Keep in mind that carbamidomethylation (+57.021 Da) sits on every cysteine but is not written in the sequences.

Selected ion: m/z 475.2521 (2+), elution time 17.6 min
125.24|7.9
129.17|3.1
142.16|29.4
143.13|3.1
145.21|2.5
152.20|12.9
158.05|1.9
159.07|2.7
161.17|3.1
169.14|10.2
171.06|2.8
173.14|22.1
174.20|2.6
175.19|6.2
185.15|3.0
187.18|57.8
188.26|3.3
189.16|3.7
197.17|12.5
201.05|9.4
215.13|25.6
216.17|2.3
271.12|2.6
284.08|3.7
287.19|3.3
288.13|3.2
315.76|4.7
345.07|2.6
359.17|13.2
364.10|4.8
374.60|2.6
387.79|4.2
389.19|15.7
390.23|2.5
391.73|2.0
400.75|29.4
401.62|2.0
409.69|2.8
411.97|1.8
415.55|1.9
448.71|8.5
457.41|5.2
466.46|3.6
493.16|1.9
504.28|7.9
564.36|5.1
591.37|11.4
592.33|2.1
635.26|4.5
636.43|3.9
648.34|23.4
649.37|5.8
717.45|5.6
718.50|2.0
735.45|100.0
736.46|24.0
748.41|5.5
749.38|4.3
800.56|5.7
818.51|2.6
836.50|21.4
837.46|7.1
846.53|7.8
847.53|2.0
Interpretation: LTSGSDTLR [confident, 99%]
Molecular formula: C38H68N12O16
Backbone bonds with an ion: 7 of 8
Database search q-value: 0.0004
Neutral mass: 948.490 Da
Order taken from the database: T7-L8
Fragment assignments: 175.19 = y1; 389.19 = y3; 504.28 = y4; 591.37 = y5; 648.34 = y6; 735.45 = y7; 836.50 = y8; 215.13 = b2; 359.17 = b4; 271.12 = y2-NH3; 717.45 = y7-H2O; 818.51 = y8-H2O; 197.17 = b2-H2O; 284.08 = b3-H2O; 187.18 = a2; 390.23 = y3 iso1; 592.33 = y5 iso1; 649.37 = y6 iso1; 718.50 = y7-H2O iso1; 736.46 = y7 iso1; 837.46 = y8 iso1

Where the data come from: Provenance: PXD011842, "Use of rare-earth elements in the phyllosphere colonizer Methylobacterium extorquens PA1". Sample from Methylorubrum extorquens PA1. Sample conditions: strain: PA1; material: bacterial cells. The sample was digested using trypsin. The instrument in this experiment was Orbitrap Fusion; ions were fragmented by HCD. The fragment scans are low resolution (about ±0.5 m/z).